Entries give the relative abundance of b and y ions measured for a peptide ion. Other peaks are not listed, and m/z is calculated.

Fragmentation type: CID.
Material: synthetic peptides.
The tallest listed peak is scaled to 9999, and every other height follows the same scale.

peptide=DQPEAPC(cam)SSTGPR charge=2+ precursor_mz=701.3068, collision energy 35
244.093(300) (b2)
470.188(200) (b4)
541.225(1000) (b5)
579.764(9999) (y11^2)
861.388(2700) (y8)
932.425(700) (y9)
1158.521(1600) (y11)

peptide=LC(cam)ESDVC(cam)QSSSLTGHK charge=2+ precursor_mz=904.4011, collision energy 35
274.122(400) (b2)
284.172(200) (y2)
341.193(500) (y3)
403.165(900) (b3)
408.714(200) (y8^2)
442.241(1500) (y4)
490.197(500) (b4)
552.759(100) (y10^2)
555.325(800) (y5)
602.293(300) (y11^2)
605.224(1400) (b5)
642.357(1999) (y6)
659.806(400) (y12^2)
703.322(1200) (y13^2)
704.292(1400) (b6)
729.389(2600) (y7)
767.844(1300) (y14^2)
816.421(4799) (y8)
831.348(500) (b15^2)
847.859(3300) (y15^2)
864.323(1200) (b7)
944.480(1700) (y9)
992.381(800) (b8)
1079.413(300) (b9)
1104.510(9999) (y10)
1166.445(200) (b10)
1203.579(3701) (y11)
1318.606(1100) (y12)
1366.561(200) (b12)
1405.638(2500) (y13)
1467.609(200) (b13)
1534.680(1200) (y14)
1661.689(200) (b15)

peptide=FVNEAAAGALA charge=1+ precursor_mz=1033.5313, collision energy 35
561.267(200) (b5)
632.304(500) (b6)
703.341(700) (b7)
760.362(600) (b8)
831.400(5497) (b9)
886.463(200) (y10)
944.484(9999) (b10)

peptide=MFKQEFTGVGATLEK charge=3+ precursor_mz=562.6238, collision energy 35
276.155(300) (y2)
279.116(700) (b2)
332.660(200) (b5^2)
359.211(600) (y7^2)
387.721(600) (y8^2)
389.239(400) (y3)
406.194(500) (b6^2)
407.211(700) (b3)
438.245(1500) (y9^2)
456.718(2500) (b7^2)
485.229(1500) (b8^2)
490.287(600) (y4)
511.779(300) (y10^2)
534.763(4399) (b9^2)
535.270(2700) (b4)
576.301(200) (y11^2)
598.792(200) (b11^2)
618.346(9999) (y6)
640.330(200) (y12^2)
649.316(300) (b12^2)
664.312(600) (b5)
704.378(2400) (y13^2)
705.858(400) (b13^2)
717.414(1400) (y7)
770.379(1200) (b14^2)
774.436(3701) (y8)
777.912(1200) (y14^2)
811.381(900) (b6)
875.483(1000) (y9)
912.428(800) (b7)
969.450(500) (b8)
1068.518(200) (b9)

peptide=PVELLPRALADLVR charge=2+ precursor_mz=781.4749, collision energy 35
326.171(800) (b3)
387.271(5898) (y3)
439.255(1100) (b4)
502.298(300) (y4)
505.809(700) (y9^2)
552.339(500) (b5)
562.351(400) (y10^2)
573.336(300) (y5)
588.343(700) (b11^2)
618.893(5000) (y11^2)
683.414(400) (y12^2)
686.420(400) (y6)
694.419(200) (b13^2)
732.948(200) (y13^2)
757.457(900) (y7)
805.493(400) (b7)
876.530(200) (b8)
989.614(200) (b9)
1010.611(400) (y9)
1060.651(400) (b10)
1175.678(9999) (b11)
1288.762(600) (b12)
1387.831(1700) (b13)

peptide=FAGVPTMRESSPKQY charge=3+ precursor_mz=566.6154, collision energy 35
219.113(400) (b2)
276.134(400) (b3)
375.203(800) (b4)
662.322(9999) (y11^2)
740.367(2600) (y13^2)
758.882(100) (b14^2)
775.885(500) (y14^2)

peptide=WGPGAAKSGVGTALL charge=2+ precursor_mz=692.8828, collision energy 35
244.108(222) (b2)
245.186(778) (y2)
316.223(555) (y3)
341.161(222) (b3)
398.182(444) (b4)
406.706(111) (b9^2)
417.271(222) (y4)
456.240(444) (b10^2)
458.777(111) (y10^2)
469.219(1888) (b5)
474.292(555) (y5)
484.751(333) (b11^2)
494.295(222) (y11^2)
522.806(444) (y12^2)
535.275(666) (b12^2)
540.257(2778) (b6)
570.793(8110) (b13^2)
573.361(666) (y6)
599.843(1444) (y14^2)
627.336(9999) (b14^2)
630.382(666) (y7)
668.352(2221) (b7)
717.414(1000) (y8)
755.383(444) (b8)
812.405(778) (b9)
845.509(1888) (y9)
911.473(2221) (b10)
916.546(2778) (y10)
968.495(555) (b11)
987.583(444) (y11)
1044.605(444) (y12)
1069.542(1777) (b12)
1140.580(1888) (b13)
1141.658(1222) (y13)
1198.679(333) (y14)
1253.664(222) (b14)

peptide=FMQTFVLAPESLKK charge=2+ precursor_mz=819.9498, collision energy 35
275.208(208) (y2)
279.116(312) (b2)
386.732(104) (y7^2)
388.292(208) (y3)
407.175(1042) (b3)
443.274(521) (y8^2)
475.324(937) (y4)
492.808(104) (y9^2)
508.222(625) (b4)
566.342(312) (y10^2)
604.366(729) (y5)
616.866(521) (y11^2)
655.291(1666) (b5)
680.895(3230) (y12^2)
701.419(8852) (y6)
746.897(1042) (b13^2)
754.359(2917) (b6)
772.456(9999) (y7)
867.443(1771) (b7)
885.540(9687) (y8)
938.480(1666) (b8)
984.609(8227) (y9)
1035.533(312) (b9)
1131.677(3855) (y10)
1164.576(417) (b10)
1232.725(3437) (y11)
1360.783(625) (y12)
1364.692(521) (b12)
1491.824(312) (y13)
1492.787(521) (b13)

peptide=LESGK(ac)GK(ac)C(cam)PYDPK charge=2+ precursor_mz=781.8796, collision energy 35
244.166(2600) (y2)
359.193(400) (y3)
522.256(200) (y4)
557.293(500) (b5)
588.790(200) (y9^2)
614.314(100) (b6)
617.300(400) (y10^2)
619.309(2700) (y5)
660.816(3000) (y11^2)
725.338(100) (y12^2)
944.451(1600) (b8)
949.445(500) (y7)
1006.466(2900) (y8)
1176.572(200) (y9)
1204.567(900) (b10)
1233.593(300) (y10)
1319.594(9999) (b11)
1320.625(2300) (y11)

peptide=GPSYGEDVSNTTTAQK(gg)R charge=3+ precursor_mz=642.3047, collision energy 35
209.132(100) (y2^2)
242.114(1000) (b3)
273.161(200) (y3^2)
308.680(300) (y4^2)
359.204(2099) (y5^2)
405.177(1000) (b4)
409.728(1400) (y6^2)
417.257(1600) (y2)
460.251(800) (y7^2)
462.198(400) (b5)
517.273(1000) (y8^2)
545.315(5297) (y3)
560.789(1999) (y9^2)
591.241(1999) (b6)
610.323(2800) (y10^2)
616.353(5898) (y4)
667.837(2099) (y11^2)
706.268(1000) (b7)
717.400(6401) (y5)
732.358(2800) (y12^2)
760.869(9999) (y13^2)
805.336(1800) (b8)
818.448(2500) (y6)
842.400(7201) (y14^2)
875.898(100) (b16^2)
885.916(5000) (y15^2)
892.368(500) (b9)
919.496(1000) (y7)
1006.411(500) (b10)
1033.538(400) (y8)
1107.459(300) (b11)
1120.571(400) (y9)
1208.507(100) (b12)